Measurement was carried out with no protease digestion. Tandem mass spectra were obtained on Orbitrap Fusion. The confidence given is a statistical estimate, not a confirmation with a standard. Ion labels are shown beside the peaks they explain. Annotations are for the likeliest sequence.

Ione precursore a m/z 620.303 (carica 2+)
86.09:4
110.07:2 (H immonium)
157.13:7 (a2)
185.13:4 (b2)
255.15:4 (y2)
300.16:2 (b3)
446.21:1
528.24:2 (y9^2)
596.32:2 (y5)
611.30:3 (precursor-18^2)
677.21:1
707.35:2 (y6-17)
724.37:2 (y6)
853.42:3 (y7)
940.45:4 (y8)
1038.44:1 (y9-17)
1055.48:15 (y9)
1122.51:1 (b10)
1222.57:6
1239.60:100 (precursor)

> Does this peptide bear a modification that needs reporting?
Nope.

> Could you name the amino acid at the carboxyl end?
V = valine.

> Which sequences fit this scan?
ALDSEQNNIHV
Match probability: 99%

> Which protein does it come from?
Transcription elongation factor SPT5 (SUPT5H, O00267), residues 586 to 596.

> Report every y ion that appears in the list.
y2, y5, y6, y7, y8 and y9.

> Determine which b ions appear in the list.
b2, b3 and b10.